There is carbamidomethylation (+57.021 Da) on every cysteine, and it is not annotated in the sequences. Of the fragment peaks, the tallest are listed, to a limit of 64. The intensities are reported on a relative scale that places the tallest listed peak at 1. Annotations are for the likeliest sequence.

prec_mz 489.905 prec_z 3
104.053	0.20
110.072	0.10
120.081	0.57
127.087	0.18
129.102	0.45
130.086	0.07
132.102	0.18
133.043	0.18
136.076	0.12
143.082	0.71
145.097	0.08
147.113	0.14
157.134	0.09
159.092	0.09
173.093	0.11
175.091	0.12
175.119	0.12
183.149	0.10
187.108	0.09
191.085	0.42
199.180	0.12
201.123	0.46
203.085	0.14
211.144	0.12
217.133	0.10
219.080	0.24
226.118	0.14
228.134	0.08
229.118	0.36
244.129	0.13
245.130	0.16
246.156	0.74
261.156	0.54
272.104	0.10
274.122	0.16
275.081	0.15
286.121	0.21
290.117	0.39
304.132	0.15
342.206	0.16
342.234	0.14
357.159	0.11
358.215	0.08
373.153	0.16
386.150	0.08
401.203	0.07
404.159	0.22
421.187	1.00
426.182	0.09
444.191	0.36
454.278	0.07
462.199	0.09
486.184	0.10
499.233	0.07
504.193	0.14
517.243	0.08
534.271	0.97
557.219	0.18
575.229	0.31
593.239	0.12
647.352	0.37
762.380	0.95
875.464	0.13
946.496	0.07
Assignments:
| m/z | ion |
|---|---|
| 147.113 | y1+ +K |
| 261.156 | y2+ +N |
| 421.187 | y3+ +C |
| 534.271 | y4+ +L |
| 647.352 | y5+ +L |
| 762.380 | y6+ +D |
| 875.464 | y7+ +I |
| 946.496 | y8+ +A |
| 219.080 | b2+ +SM |
| 290.117 | b3+ +A |
| 593.239 | b6+ +MTA |
| 129.102 | y1-H2O+ |
| 130.086 | y1-NH3+ |
| 244.129 | y2-NH3+ |
| 404.159 | y3-NH3+ |
| 517.243 | y4-NH3+ |
| 272.104 | b3-H2O+ |
| 504.193 | b5-H2O+ |
| 575.229 | b6-H2O+ |
| 191.085 | a2+ |
| 145.097 | int(TA-CO) |
| 173.093 | int(TA) |
| 175.091 | int(MA-CO) |
| 201.123 | int(ID-CO) |
| 203.085 | int(MA) |
| 229.118 | int(ID) |
| 274.122 | int(LC) |
| 275.081 | int(CN) |
| 286.121 | int(AMT-H2O) |
| 304.132 | int(AMT) |
| 401.203 | int(TAID) |
| 104.053 | Imm-M |
| 133.043 | Imm-C(cam) |
Plausible peptides: {"SMAMTAIDLLCNK": 0.99}
Chemical formula: C60H106N16O20S3; Matched intensity: 63%; From protein: Peptidase M20 domain-containing protein 2 (NEMVEDRAFT_v1g132910, A7SUT4); Species: Nematostella vectensis; Measured neutral mass: 1466.693 Da

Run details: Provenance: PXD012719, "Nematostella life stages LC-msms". The specimen is from Nematostella vectensis. Proteolysis: trypsin. The experiment used Q Exactive as its mass spectrometer. The peak lists were processed by MaxQuant, which moves fragments of known charge to their 1+ m/z.